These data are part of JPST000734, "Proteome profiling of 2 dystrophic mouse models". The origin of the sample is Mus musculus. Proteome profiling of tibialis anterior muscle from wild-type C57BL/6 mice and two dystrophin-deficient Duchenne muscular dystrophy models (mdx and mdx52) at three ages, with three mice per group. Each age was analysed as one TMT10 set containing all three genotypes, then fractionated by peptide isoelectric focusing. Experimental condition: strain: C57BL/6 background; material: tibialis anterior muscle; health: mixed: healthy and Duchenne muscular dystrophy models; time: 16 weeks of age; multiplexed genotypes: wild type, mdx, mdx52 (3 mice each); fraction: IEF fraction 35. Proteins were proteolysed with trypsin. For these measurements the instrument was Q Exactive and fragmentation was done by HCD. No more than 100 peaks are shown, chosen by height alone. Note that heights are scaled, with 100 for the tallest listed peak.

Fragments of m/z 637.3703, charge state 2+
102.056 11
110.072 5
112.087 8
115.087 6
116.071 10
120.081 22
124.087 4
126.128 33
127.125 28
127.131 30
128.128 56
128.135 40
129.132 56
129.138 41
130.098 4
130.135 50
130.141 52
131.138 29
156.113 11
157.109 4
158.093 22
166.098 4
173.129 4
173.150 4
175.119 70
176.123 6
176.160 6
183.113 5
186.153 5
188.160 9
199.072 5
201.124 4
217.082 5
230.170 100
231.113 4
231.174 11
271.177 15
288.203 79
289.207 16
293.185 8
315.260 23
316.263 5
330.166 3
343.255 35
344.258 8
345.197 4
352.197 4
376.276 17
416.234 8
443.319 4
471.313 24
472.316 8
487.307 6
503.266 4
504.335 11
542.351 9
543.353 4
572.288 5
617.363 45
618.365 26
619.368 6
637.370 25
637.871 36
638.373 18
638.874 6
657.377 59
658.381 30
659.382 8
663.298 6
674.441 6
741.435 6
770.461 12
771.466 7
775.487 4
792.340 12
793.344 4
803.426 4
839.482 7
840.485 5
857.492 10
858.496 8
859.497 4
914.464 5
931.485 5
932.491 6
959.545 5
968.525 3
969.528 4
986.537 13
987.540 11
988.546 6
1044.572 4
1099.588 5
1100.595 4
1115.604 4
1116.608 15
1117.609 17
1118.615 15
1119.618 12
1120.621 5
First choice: (tmt)-LQADLSELR
How sure: secure, 99%
Also possible: none close
PTMs: a TMT 6/10/11-plex tag on the N-terminus | Theoretical neutral mass: 1272.7241 Da | Mass error: +1.6 ppm | Explained intensity: 82% | Cleavages seen: 8 of 8 | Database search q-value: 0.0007 | Protein: FK506-binding protein 15 (Fkbp15, Q6P9Q6)
Identified fragments:
175.119 y1
288.203 y2
617.363 y5
803.426 y7
931.485 y8
343.255 b1
471.313 b2
542.351 b3
657.377 b4
770.461 b5
857.492 b6
986.537 b7
157.109 y1-H2O
158.093 y1-NH3
271.177 y2-NH3
914.464 y8-NH3
839.482 b6-H2O
968.525 b7-H2O
315.260 a1
443.319 a2
637.370 precursor^2+
173.129 internal LS-CO
183.113 internal LS-H2O
199.072 internal SE-H2O
201.124 internal LS
217.082 internal SE
330.166 internal LSE
102.056 imm(E)
112.087 imm(R-NH3)
230.170 intact tag
126.128 reporter ion
127.125 reporter ion
127.131 reporter ion
128.128 reporter ion
128.135 reporter ion
129.132 reporter ion
129.138 reporter ion
130.135 reporter ion
130.141 reporter ion
131.138 reporter ion
176.123 y1 isotope
231.174 intact tag isotope
289.207 y2 isotope
316.263 a1 isotope
344.258 b1 isotope
472.316 b2 isotope
543.353 b3 isotope
618.365 y5 isotope
619.368 y5 2nd isotope
637.871 precursor^2+ isotope
638.373 precursor^2+ 2nd isotope
638.874 precursor^2+ 3rd isotope
658.381 b4 isotope
659.382 b4 2nd isotope
771.466 b5 isotope
840.485 b6-H2O isotope
858.496 b6 isotope
859.497 b6 2nd isotope
932.491 y8 isotope
987.540 b7 isotope
988.546 b7 2nd isotope